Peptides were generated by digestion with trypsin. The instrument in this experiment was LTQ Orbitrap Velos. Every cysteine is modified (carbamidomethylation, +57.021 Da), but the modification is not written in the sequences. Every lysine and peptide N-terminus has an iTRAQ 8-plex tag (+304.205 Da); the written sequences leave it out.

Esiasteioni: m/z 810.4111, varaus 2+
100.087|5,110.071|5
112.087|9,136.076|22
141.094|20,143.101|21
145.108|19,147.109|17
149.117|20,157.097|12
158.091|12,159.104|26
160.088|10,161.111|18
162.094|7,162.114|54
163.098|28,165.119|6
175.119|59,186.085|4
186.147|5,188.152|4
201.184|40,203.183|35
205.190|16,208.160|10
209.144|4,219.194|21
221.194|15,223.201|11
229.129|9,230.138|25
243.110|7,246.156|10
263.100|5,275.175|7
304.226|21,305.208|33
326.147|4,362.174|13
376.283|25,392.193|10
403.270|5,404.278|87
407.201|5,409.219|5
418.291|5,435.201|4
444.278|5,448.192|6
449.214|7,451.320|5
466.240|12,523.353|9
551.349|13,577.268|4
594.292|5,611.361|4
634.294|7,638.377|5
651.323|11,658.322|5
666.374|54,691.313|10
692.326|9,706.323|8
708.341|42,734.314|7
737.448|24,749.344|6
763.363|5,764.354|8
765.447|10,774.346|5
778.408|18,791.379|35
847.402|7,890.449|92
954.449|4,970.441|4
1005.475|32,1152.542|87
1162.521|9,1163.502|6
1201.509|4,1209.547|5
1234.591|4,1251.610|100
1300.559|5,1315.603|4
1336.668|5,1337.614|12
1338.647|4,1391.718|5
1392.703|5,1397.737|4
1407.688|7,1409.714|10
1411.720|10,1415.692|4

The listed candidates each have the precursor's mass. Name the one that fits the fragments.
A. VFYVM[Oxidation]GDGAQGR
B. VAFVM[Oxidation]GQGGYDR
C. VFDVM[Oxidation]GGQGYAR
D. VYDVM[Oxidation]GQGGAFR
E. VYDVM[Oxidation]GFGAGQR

The answer is C, VFDVM[Oxidation]GGQGYAR.

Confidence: 0.99
Ions assigned:
- 175.119: y1
- 246.156: y2
- 409.219: y3
- 466.240: y4
- 594.292: y5
- 651.323: y6
- 708.341: y7
- 954.449: y9
- 404.278: b1
- 551.349: b2
- 666.374: b3
- 765.447: b4
- 158.091: y1-NH3
- 229.129: y2-NH3
- 392.193: y3-NH3
- 449.214: y4-NH3
- 577.268: y5-NH3
- 634.294: y6-NH3
- 691.313: y7-NH3
- 791.379: y8-CH4SO
- 890.449: y9-CH4SO
- 1005.475: y10-CH4SO
- 1152.542: y11-CH4SO
- 376.283: a1
- 523.353: a2
- 638.377: a3
- 737.448: a4
- 778.408: precursor-CH4SO^2
- 243.110: GGQ internal
- 112.087: immonium R-NH3
- 136.076: immonium Y